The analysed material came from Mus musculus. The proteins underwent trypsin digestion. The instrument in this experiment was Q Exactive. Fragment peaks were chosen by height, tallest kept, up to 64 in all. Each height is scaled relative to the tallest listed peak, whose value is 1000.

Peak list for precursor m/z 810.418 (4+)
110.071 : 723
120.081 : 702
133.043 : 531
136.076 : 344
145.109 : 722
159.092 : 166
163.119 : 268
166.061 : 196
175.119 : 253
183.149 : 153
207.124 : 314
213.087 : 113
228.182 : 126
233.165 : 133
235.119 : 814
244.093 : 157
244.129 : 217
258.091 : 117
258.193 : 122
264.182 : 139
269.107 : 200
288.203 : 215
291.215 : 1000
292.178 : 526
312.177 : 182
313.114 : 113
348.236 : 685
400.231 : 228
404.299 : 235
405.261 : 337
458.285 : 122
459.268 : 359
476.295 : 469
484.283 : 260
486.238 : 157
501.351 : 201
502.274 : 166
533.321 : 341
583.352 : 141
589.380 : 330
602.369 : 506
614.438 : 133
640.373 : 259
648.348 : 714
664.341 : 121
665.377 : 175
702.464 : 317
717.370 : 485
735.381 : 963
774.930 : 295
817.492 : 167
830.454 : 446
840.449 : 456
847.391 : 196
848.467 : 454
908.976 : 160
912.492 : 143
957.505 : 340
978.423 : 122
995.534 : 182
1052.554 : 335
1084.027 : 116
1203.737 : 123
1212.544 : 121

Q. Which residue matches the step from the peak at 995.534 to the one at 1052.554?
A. The gap equals 57.020 and corresponds to glycine (G), which has a residue mass of 57.021.

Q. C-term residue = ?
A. Lysine, written K.

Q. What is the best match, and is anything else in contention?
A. [iTRAQ4plex]-FIQDSIFGLC[Carbamidomethyl]PHMTEDNK[iTRAQ4plex]DLIQGK[iTRAQ4plex] - 99%

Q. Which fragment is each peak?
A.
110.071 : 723 imm. H
120.081 : 702 imm. F
133.043 : 531 imm. C(cam)
136.076 : 344 n/a
145.109 : 722 whole tag
159.092 : 166 n/a
163.119 : 268 n/a
166.061 : 196 n/a
175.119 : 253 n/a
183.149 : 153 n/a
207.124 : 314 PH-CO internal
213.087 : 113 n/a
228.182 : 126 n/a
233.165 : 133 n/a
235.119 : 814 PH internal
244.093 : 157 QD internal
244.129 : 217 n/a
258.091 : 117 C[Carbamidomethyl]P internal
258.193 : 122 n/a
264.182 : 139 a1
269.107 : 200 HM internal
288.203 : 215 n/a
291.215 : 1000 y1
292.178 : 526 b1
312.177 : 182 n/a
313.114 : 113 n/a
348.236 : 685 y2
400.231 : 228 n/a
404.299 : 235 n/a
405.261 : 337 b2
458.285 : 122 y3-H2O
459.268 : 359 y3-NH3
476.295 : 469 y3
484.283 : 260 n/a
486.238 : 157 n/a
501.351 : 201 n/a
502.274 : 166 DNK[iTRAQ4plex] internal
533.321 : 341 b3
583.352 : 141 n/a
589.380 : 330 y4
602.369 : 506 y8++
614.438 : 133 n/a
640.373 : 259 n/a
648.348 : 714 b4
664.341 : 121 n/a
665.377 : 175 n/a
702.464 : 317 y5
717.370 : 485 b5-H2O
735.381 : 963 b5
774.930 : 295 y11++
817.492 : 167 y6
830.454 : 446 b6-H2O
840.449 : 456 y12++
847.391 : 196 n/a
848.467 : 454 b6
908.976 : 160 y13++
912.492 : 143 n/a
957.505 : 340 y14++
978.423 : 122 n/a
995.534 : 182 b7
1052.554 : 335 b8
1084.027 : 116 n/a
1203.737 : 123 y8
1212.544 : 121 n/a

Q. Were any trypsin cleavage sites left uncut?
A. The chain stayed uncut after K18, which makes 1.

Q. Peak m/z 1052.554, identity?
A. m/z 1052.554 is labelled b8, which refers to the first 8 residues (FIQDSIFG), charge 1+.